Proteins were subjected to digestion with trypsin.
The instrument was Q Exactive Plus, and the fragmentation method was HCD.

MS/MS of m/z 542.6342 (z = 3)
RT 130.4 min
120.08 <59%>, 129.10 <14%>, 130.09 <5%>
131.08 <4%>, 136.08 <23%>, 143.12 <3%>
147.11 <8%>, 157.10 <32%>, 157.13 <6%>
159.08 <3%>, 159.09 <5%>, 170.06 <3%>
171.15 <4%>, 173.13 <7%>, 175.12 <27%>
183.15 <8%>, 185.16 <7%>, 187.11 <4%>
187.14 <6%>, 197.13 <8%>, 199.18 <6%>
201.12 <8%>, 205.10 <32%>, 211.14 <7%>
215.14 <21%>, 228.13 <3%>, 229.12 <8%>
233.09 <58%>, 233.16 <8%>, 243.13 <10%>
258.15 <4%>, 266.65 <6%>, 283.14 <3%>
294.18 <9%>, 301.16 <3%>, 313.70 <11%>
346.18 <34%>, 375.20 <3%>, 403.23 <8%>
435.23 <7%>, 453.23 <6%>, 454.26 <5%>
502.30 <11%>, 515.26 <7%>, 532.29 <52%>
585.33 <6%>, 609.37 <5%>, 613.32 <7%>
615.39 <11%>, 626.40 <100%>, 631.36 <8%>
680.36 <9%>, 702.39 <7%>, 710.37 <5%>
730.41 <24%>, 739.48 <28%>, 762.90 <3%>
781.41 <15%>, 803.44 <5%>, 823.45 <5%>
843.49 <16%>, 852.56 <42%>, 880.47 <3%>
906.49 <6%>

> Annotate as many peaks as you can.
129.10 a2; 136.08 Imm-Y; 157.10 b2; 175.12 y1; 266.65 y4^2; 294.18 int VPP; 435.23 y3; 515.26 y4-NH3; 532.29 y4; 613.32 b6; 631.36 y5; 702.39 y6; 710.37 b7; 803.44 y7; 823.45 b8; 906.49 b9-H2O

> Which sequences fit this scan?
VGLDDLPLTAVPPYR
Assignment confidence: 99%
Alternatives: none found

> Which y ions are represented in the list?
y1, y3, y4, y5, y6 and y7.

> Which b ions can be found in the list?
b2, b6, b7 and b8.